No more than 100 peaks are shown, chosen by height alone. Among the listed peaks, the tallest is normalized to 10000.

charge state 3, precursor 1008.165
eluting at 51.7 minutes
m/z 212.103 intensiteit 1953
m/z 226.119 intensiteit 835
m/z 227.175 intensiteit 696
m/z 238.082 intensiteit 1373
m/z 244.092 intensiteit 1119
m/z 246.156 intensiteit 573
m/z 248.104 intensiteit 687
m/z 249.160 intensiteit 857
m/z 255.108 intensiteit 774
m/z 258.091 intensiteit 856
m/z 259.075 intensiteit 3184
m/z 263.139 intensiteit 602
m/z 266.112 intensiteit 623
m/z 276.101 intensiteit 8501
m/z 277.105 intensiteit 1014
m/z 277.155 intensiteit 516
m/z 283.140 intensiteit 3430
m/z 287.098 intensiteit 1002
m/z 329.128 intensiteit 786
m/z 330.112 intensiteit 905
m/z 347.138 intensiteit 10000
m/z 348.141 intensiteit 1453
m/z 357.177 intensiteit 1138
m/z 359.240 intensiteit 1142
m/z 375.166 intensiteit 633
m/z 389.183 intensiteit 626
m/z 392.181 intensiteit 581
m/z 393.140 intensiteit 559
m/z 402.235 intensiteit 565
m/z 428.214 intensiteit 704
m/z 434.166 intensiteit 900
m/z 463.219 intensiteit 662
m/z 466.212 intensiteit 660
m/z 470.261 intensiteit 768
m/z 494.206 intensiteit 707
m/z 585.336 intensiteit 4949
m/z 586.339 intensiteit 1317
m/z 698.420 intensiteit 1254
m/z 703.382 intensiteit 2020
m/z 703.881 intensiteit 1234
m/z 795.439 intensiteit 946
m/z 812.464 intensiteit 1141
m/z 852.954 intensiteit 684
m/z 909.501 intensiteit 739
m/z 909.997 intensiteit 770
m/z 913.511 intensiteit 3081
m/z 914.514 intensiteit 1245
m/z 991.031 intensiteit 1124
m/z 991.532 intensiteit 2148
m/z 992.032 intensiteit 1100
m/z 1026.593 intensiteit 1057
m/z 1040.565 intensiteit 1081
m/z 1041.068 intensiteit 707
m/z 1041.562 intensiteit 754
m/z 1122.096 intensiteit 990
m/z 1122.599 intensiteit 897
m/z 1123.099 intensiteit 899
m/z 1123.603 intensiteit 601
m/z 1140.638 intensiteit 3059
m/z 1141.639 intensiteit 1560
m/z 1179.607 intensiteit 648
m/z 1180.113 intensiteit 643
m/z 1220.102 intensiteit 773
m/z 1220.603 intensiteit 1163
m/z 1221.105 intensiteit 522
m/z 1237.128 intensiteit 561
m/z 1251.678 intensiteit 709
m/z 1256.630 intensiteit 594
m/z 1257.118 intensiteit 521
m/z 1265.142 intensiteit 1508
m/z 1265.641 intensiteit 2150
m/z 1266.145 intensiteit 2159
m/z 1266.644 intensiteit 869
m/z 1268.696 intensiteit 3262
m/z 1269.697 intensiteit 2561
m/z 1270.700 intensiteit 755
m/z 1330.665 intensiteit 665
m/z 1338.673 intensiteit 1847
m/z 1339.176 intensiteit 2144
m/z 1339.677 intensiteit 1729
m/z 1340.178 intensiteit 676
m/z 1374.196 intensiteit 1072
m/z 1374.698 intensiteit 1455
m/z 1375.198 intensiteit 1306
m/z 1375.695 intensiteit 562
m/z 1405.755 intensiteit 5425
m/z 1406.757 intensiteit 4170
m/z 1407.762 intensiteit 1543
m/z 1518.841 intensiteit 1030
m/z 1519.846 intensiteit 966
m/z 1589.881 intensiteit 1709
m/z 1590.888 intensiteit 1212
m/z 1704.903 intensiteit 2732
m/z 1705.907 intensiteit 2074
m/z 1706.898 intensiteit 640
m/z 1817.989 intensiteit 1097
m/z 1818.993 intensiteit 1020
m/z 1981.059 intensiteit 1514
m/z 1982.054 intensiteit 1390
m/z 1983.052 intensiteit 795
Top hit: M[Oxidation]QAFGNDYVYIDAIHQNITNLPELAR
Posterior probability: 0.99
Also possible: none
Mods: oxidation on M1
Formula: C134H204N36O42S
Calculated mass: 3021.4655 Da
Share of listed intensity explained: 90%
Bond coverage: 21 of 25
Order not fixed by the main ion series: M1-Q2, G5-N6, P22-E23, A25-R26
Ions assigned: b3 (347.138) | b2 (276.101) | y12 (1405.755) | y5 (585.336) | y12 13C (1406.757) | b3-CH4SO (283.140) | y11 (1268.696) | b2-NH3 (259.075) | y8 (913.511) | y10 (1140.638) | y15 (1704.903) | y11 13C (1269.697) | y22++ 13C2 (1266.145) | y22++ 13C (1265.641) | y17++ 13C (991.532) | y23++ 13C (1339.176) | y15 13C (1705.907) | y12++ (703.382) | b2-CH4SO (212.103) | y23++ (1338.673) | y23++ 13C2 (1339.677) | y14 (1589.881) | y10 13C (1141.639) | y12 13C2 (1407.762) | y17 (1981.059) | y22++ (1265.142) | y24++ 13C (1374.698) | b3 13C (348.141) | y17 13C (1982.054) | y5 13C (586.339) | y24++ 13C2 (1375.198) | y6 (698.420) | y8 13C (914.514) | y12++ 13C (703.881) | y14 13C (1590.888) | y3 (359.240) | y7 (812.464) | y17++ (991.031) | y17++ 13C2 (992.032) | y16 (1817.989) | y18++ (1040.565) | y24++ (1374.196) | y9 (1026.593) | y13 (1518.841) | y16 13C (1818.993) | b2 13C (277.105) | int(GND) (287.098) | y19++ (1122.096) | y13 13C (1519.846) | y14++ (795.439) | b3-NH3 (330.112) | int(FGND) (434.166) | y19++ 13C2 (1123.099) | y19++ 13C (1122.599) | y22++ 13C3 (1266.644) | int(YI-CO) (249.160) | b2-H2O (258.091) | y17 13C2 (1983.052) | b3-H2O (329.128) | y16++ 13C (909.997) | y11 13C2 (1270.700) | y18++ 13C2 (1041.562) | y16++ (909.501) | y11-NH3 (1251.678) | b4 (494.206) | y18++ 13C (1041.068) | a2 (248.104) | y15++ (852.954) | y23++ 13C3 (1340.178) | int(YIDA) (463.219) | a4 (466.212) | y20++ (1179.607) | y20++ 13C (1180.113) | y15 13C2 (1706.898) | int(YV) (263.139) | y19++ 13C3 (1123.603) | y22-NH3++ (1256.630) | int(YID) (392.181) | y2 (246.156) | y24++ 13C3 (1375.695) | int(NDY) (393.140) | int(YI) (277.155)

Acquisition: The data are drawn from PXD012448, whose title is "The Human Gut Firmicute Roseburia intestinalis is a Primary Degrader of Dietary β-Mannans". Species of origin: Roseburia intestinalis L1-82. Conditions of this sample: strain: L1-82; genome: PRJNA30005; medium: YCFA with 0.5% acetylated galactoglucomannan; time: mid-exponential phase. Enzyme: trypsin. Spectra were acquired by HCD fragmentation; the instrument was Q Exactive.